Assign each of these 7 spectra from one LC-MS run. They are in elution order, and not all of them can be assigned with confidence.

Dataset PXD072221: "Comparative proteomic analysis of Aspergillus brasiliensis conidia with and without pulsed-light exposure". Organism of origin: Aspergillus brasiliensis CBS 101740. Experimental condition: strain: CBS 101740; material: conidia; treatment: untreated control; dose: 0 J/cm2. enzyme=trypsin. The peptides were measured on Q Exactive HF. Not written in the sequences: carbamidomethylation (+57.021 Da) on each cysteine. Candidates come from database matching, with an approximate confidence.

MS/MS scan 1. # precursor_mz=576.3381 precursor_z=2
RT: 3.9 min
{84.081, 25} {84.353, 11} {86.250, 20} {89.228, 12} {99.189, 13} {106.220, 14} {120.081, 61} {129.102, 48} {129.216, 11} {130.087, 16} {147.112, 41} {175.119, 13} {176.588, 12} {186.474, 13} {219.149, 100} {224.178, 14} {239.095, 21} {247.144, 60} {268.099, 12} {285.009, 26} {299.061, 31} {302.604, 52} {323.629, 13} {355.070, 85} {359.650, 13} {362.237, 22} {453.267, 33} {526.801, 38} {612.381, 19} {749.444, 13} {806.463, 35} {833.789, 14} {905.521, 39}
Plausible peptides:
- VFVGHHISKK (prob. 99%)
Mods: none
Calculated monoisotopic mass: 1150.6611 Da
Explained intensity: 58%
Stretches of unproven order: H6-I7, S8-K9
Ions assigned:
84.081: Imm-K-NH3
120.081: Imm-F
129.102: y1-H2O
130.087: y1-NH3
147.112: y1
219.149: a2
247.144: b2
362.237: y3
453.267: y8²⁺
526.801: y9²⁺
612.381: y5
749.444: y6
806.463: y7
905.521: y8

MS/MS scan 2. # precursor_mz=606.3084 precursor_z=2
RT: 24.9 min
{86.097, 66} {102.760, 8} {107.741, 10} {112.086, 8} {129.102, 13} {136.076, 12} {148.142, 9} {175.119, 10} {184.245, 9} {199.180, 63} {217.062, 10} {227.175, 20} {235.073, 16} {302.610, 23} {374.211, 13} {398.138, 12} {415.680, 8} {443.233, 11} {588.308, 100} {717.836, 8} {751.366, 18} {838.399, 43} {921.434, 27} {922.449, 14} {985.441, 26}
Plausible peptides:
- LIM(ox)SYPASTGR (prob. 99%)
Mods: oxidation on M3
Calculated monoisotopic mass: 1210.6016 Da
Explained intensity: 82%
Stretches of unproven order: P6-G10
Ions assigned:
86.097: Imm-L/I
112.086: Imm-R-NH3
136.076: Imm-Y
175.119: y1
199.180: a2
217.062: int M(ox)S-H2O
227.175: b2
235.073: int M(ox)S
374.211: b3
398.138: int M(ox)SY
443.233: b4-H2O
588.308: y6
751.366: y7
838.399: y8
921.434: y9-CH4SO
985.441: y9

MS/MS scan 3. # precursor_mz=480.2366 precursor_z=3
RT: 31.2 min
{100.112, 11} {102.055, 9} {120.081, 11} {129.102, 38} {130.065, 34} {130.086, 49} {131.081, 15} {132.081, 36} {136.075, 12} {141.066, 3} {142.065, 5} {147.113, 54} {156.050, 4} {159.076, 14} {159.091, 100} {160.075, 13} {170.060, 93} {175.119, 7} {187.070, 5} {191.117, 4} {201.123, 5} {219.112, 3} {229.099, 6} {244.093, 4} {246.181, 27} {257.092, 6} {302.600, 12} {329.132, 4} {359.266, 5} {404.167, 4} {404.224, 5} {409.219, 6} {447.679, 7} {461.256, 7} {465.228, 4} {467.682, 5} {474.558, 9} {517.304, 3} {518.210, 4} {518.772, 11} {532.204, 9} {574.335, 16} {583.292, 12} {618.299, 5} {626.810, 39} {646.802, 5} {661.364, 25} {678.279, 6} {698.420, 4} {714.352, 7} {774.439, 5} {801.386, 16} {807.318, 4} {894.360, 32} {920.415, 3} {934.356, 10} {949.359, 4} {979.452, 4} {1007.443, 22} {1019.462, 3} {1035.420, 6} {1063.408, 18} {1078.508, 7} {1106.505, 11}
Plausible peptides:
- WSEDRYNEIVK (prob. 99%)
Mods: none
Calculated monoisotopic mass: 1437.6888 Da
Explained intensity: 46%
Stretches of unproven order: R5-E8
Ions assigned:
102.055: Imm-E
129.102: y1-H2O
130.086: y1-NH3
136.075: Imm-Y
147.113: y1
159.091: Imm-W
244.093: int NE
246.181: y2
329.132: b5-NH3²⁺
359.266: y3
461.256: y7²⁺
467.682: b7-NH3²⁺
474.558: precursor-NH3³⁺
518.772: y8²⁺
532.204: b8-NH3²⁺
583.292: y9²⁺
618.299: y10-NH3²⁺
626.810: y10²⁺
646.802: b10²⁺
934.356: b7-NH3
1063.408: b8-NH3

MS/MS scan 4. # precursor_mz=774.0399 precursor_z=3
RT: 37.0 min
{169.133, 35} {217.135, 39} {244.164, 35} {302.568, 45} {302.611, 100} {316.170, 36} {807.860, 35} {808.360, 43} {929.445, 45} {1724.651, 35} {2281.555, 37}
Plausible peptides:
- LMAFPQAVQDCDEATKRDPK (prob. 60%)
Ions assigned:
217.135: a2
244.164: y2
316.170: b3
808.360: y14-NH3²⁺
929.445: y16²⁺

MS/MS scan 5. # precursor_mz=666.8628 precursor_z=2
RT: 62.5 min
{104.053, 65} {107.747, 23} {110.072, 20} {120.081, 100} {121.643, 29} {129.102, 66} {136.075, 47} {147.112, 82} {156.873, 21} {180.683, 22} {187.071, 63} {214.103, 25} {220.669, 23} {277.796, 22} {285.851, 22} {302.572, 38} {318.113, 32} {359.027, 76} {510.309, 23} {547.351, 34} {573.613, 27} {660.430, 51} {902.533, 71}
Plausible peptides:
- EGMLNQLSVTLK (prob. 99%)
Mods: none
Calculated monoisotopic mass: 1331.7119 Da
Explained intensity: 47%
Stretches of unproven order: E1-G2, N5-Q6, S8-L11
Ions assigned:
104.053: Imm-M
129.102: y1-H2O
147.112: y1
187.071: b2
318.113: b3
547.351: y5
660.430: y6
902.533: y8

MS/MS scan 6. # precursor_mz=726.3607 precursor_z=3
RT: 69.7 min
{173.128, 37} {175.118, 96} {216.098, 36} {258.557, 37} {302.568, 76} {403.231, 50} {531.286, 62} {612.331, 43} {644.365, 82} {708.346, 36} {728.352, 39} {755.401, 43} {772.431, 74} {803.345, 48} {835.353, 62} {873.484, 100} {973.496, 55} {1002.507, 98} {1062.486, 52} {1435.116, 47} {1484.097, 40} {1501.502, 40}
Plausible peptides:
- APTESYADIGGLETQIQEVR (prob. 90%)
Mods: none
Calculated monoisotopic mass: 2176.0648 Da
Explained intensity: 57%
Stretches of unproven order: A1-D8, I9-G11, E18-V19
Ions assigned:
175.118: y1
403.231: y3
531.286: y4
644.365: y5
755.401: y6-NH3
772.431: y6
835.353: b8
873.484: y7
1002.507: y8
1062.486: b11

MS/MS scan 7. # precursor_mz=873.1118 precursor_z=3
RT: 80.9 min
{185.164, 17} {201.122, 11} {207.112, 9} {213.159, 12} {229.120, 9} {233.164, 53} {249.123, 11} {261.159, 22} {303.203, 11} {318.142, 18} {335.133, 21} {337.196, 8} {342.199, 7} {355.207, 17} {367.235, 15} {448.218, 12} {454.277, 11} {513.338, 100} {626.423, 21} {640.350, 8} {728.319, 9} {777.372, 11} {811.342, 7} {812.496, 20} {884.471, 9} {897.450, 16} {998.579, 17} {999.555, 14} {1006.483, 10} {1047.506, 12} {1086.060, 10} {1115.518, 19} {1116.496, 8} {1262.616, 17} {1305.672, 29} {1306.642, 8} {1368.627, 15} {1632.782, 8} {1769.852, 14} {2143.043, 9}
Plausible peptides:
- FLSTGDVKPEEDETAWWIPLGVK (prob. 90%)
Mods: none
Calculated monoisotopic mass: 2616.3112 Da
Explained intensity: 40%
Stretches of unproven order: F1-L2, S3-A15, P19-L20, G21-K23
Ions assigned:
233.164: a2
261.159: b2
303.203: y3
367.235: int PLGV
513.338: y5
626.423: y6
812.496: y7
998.579: y8